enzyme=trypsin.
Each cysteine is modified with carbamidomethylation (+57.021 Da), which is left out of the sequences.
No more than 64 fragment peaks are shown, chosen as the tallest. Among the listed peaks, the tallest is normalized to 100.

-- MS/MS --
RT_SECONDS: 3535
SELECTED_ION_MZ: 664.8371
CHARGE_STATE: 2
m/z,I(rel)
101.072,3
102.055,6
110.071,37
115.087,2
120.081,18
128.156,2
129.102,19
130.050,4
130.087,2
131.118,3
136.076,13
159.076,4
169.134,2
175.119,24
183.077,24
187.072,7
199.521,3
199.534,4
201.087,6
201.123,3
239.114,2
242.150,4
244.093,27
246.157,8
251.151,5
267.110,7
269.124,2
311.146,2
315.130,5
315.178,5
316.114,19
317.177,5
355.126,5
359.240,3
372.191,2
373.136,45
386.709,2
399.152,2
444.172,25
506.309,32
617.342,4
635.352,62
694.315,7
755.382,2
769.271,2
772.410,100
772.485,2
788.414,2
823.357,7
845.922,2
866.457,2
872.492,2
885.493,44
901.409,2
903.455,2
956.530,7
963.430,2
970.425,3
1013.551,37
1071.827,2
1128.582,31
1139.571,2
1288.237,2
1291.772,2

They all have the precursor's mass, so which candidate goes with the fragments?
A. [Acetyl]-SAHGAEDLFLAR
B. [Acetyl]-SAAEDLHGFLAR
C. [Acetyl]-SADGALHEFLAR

[Acetyl]-SADGALHEFLAR, option C. b and y ions matched: 9 for A, 9 for B and 19 for C.

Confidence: almost certain
Marked peaks: 772.410: y6; 635.352: y5; 373.136: b4; 885.493: y7; 1013.551: y9; 110.071: Imm-H; 506.309: y4; 1128.582: y10; 244.093: internal-ADG; 444.172: b5; 183.077: b2-H2O; 175.119: y1; 316.114: b3; 120.081: Imm-F; 246.157: y2; 187.072: internal-AD; 267.110: internal-HE; 694.315: b7; 823.357: b8; 956.530: y8; 201.087: b2; 102.055: a1; 251.151: internal-LH; 355.126: b4-H2O; 315.130: internal-ADGA; 242.150: internal-GAL; 617.342: y5-H2O; 130.050: b1; 159.076: internal-AD-CO; 359.240: y3; 970.425: b9; 755.382: y6-NH3; 239.114: internal-HE-CO; 386.709: y6^2+